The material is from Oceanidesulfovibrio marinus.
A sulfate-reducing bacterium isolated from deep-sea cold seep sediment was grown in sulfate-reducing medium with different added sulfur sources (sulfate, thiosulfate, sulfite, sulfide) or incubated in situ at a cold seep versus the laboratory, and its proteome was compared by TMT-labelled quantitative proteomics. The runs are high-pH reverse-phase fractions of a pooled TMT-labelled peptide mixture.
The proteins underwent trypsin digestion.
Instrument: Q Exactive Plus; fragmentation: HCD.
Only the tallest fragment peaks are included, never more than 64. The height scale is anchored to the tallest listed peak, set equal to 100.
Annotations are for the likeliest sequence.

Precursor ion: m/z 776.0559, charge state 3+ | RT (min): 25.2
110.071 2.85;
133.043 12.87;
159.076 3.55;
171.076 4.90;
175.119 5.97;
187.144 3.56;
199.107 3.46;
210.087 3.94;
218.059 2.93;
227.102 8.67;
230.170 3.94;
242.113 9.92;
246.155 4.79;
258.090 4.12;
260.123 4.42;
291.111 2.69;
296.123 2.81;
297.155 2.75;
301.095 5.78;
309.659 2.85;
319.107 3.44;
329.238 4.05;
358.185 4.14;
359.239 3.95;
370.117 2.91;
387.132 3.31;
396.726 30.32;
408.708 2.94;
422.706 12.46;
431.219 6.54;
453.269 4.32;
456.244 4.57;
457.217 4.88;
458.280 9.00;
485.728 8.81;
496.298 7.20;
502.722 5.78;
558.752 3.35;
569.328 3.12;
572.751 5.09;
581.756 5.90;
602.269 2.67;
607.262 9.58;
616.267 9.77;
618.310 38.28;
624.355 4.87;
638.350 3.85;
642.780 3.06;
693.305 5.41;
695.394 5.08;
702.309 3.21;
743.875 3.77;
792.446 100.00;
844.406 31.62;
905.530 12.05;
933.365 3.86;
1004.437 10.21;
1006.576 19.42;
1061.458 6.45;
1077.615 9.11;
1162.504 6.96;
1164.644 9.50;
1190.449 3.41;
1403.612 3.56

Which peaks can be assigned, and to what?
y7 792.446, b3 618.310, b5 844.406, y7^2+ 396.726, y9 1006.576, immonium C(cam) 133.043, y8 905.530, b6 1004.437, internal-TSA-18 242.113, y11 1164.644, y10 1077.615, b2 458.280, internal-PE 227.102, y4 496.298, b8 1162.504, b7 1061.458, y1 175.119, internal-C(cam)GT-18 301.095, y6 695.394, y5 624.355, y2 246.155, internal-TSA 260.123, y8^2+ 453.269, internal-C(cam)P 258.090, b1 329.238, y3 359.239, intact tag 230.170, b11-18 1403.612, internal-GT 159.076, internal-PE-28 199.107, internal-C(cam)GT 319.107, internal-EC(cam)P 387.132, internal-C(cam)G 218.059, immonium H 110.071, internal-PAQ 297.155

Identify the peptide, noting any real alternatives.
1) (tmt)-VEC(cam)PEC(cam)GTSATLPAQHLAR - 99%

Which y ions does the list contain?
y1, y2, y3, y4, y5, y6, y7, y8, y9, y10 and y11.

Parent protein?
PilZ domain-containing protein (E8L03_20450, A0ABX6NKJ8), residues 19 to 37; number of other genes with the same peptide: 1.

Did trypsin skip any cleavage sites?
Zero missed sites.

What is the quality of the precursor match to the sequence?
m/z (calc) = 776.0542; error = +2.2 ppm.